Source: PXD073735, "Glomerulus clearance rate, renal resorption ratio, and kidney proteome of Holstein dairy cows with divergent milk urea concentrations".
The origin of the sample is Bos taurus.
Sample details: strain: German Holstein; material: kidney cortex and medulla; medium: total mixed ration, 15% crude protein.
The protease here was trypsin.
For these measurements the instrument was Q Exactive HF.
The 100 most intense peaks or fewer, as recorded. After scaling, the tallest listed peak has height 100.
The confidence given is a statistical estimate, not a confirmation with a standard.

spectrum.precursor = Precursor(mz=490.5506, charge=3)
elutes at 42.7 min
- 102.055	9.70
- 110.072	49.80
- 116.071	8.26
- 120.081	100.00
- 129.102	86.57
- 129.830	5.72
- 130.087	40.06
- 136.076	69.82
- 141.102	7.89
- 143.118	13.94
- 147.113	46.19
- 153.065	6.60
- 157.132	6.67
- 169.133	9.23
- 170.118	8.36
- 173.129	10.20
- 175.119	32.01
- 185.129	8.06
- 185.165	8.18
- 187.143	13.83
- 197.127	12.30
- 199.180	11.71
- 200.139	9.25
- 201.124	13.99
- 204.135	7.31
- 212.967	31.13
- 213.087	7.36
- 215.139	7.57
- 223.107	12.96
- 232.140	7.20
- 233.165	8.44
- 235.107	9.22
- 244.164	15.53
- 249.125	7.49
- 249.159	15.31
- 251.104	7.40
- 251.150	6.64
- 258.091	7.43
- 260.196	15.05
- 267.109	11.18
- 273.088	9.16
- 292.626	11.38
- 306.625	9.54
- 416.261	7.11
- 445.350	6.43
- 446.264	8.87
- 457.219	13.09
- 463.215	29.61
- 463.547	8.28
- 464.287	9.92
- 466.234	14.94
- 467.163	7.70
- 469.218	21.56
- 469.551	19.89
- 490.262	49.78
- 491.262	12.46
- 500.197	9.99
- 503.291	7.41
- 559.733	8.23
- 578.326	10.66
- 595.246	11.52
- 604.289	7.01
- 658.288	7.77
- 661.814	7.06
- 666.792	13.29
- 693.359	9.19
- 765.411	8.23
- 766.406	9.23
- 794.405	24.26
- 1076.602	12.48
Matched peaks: 147.11 y1; 260.20 y2; 204.14 y3++; 464.29 y4; 578.33 y5; 693.36 y6; 794.41 y7; 466.23 y8++; 604.29 y10++; 129.10 y1-H2O; 130.09 y1-NH3; 469.22 precursor-CH4SO+++; 102.06 immonium E; 110.07 immonium H; 120.08 immonium F; 469.55 precursor-CH4SO+++ 13C
ID: M(ox)DFEHTDNGFLK
Reliability: 99%
Error: +0.5 ppm; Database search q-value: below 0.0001; Organism: Bos taurus; Measured neutral mass: 1468.630 Da